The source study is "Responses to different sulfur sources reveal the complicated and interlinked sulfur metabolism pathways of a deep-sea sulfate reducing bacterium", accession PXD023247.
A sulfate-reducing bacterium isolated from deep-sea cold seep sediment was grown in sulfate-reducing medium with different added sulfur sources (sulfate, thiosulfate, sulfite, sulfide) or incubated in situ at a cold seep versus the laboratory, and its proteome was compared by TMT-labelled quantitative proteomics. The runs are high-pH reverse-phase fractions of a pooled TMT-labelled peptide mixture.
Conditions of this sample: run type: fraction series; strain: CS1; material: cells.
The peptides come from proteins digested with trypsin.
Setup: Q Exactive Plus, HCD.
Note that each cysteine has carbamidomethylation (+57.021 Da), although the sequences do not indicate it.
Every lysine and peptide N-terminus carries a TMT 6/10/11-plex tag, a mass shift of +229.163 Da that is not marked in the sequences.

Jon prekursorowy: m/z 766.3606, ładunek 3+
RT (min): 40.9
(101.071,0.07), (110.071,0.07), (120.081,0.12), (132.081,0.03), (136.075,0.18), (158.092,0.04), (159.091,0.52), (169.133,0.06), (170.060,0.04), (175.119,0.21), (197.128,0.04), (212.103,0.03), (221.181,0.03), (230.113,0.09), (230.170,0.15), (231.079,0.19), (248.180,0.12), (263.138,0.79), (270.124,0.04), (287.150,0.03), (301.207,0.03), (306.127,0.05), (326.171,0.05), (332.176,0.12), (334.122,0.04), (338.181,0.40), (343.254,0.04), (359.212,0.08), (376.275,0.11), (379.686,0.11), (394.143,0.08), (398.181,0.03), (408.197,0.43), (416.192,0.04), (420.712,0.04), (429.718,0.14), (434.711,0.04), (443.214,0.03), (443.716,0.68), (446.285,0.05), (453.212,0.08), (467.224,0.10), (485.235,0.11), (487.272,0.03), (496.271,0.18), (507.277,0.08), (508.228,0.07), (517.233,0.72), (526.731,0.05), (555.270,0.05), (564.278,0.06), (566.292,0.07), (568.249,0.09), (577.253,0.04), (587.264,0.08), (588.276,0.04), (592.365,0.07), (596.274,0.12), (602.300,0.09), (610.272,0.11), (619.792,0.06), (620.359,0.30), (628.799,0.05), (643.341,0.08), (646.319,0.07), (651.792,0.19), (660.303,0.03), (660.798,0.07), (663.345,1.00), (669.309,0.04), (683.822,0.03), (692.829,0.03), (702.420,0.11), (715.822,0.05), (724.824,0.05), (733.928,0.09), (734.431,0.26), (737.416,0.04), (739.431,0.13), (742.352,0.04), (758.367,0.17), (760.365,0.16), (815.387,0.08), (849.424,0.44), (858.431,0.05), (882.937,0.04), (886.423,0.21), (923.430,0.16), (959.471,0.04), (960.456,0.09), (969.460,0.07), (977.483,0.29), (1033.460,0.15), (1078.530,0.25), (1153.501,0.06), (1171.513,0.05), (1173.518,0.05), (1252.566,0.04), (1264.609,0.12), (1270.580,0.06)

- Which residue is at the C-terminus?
  R, arginine.

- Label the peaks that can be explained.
  663.345	y5
517.233	b7 2+
443.716	b6 2+
159.091	Imm-W
849.424	y6
408.197	b5 2+
338.181	y2
977.483	y7
1078.530	y8
175.119	y1
886.423	b6
651.792	b9-H2O 2+
136.075	Imm-Y
496.271	b2
758.367	b4
230.170	tag ion
1033.460	b7
332.176	y5 2+
1264.609	y9
120.081	Imm-F
610.272	b8 2+
379.686	b4 2+
467.224	y3
960.456	y7-NH3
230.113	int(TQ)
643.341	b3
815.387	b5
359.212	b1
969.460	b7-CH4SO
566.292	y4
508.228	b7-H2O 2+
110.071	Imm-H
101.071	Imm-Q
660.798	b9 2+
646.319	y5-NH3
169.133	int(PV-CO)
858.431	a6
326.171	int(PVE)
724.824	b10 2+
715.822	b10-H2O 2+
306.127	int(M[Oxidation]W-CO)
959.471	y7-H2O
334.122	int(M[Oxidation]W)
197.128	int(PV)
158.092	y1-NH3
416.192	int(WTQ)
434.711	b6-H2O 2+
398.181	int(WTQ-H2O)
212.103	int(TQ-H2O)

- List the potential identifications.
  EHFDGAM[Oxidation]WTQWPVEYR
Confidence in the match: secure, 99%